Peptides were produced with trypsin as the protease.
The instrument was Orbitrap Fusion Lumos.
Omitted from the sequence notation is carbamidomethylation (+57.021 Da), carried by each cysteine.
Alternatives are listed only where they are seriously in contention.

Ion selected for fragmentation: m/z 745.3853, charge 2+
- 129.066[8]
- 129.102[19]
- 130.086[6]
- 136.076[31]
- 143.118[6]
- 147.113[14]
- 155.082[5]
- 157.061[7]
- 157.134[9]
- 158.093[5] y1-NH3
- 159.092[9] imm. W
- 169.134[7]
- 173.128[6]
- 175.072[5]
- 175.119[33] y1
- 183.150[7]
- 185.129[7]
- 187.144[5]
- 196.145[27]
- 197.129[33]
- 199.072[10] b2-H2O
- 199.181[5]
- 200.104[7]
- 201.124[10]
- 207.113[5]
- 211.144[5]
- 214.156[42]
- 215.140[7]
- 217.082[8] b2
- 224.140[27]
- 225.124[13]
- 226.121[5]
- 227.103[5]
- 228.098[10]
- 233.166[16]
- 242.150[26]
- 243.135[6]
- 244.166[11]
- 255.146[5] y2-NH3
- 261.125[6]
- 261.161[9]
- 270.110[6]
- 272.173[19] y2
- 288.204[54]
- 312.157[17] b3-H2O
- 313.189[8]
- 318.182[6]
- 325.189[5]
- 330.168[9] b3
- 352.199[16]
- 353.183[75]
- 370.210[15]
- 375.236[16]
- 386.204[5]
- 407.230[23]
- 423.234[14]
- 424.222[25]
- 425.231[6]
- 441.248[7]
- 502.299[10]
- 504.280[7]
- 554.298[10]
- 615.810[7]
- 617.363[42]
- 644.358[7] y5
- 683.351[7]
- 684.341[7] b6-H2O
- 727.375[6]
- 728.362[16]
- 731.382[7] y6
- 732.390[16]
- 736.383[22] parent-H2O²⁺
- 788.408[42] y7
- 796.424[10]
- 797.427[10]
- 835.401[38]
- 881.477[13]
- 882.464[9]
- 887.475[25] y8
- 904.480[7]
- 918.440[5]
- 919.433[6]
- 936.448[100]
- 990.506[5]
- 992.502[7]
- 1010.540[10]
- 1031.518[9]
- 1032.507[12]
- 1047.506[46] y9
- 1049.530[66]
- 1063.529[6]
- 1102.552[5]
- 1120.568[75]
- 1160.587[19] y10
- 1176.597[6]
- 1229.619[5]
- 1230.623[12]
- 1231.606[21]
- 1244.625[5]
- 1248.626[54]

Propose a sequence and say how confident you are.
ESIICVGSSWVPR
Estimated confidence: probable, 90%
Could also be: none close
Further peaks fit a co-eluting peptide: LFGYQPTIYYPK, 2+, precursor 745.39. Ions: y1 147.113, y2 244.166, b2 261.161, b3 318.182, y3 407.230, y7 881.477, y10 1229.619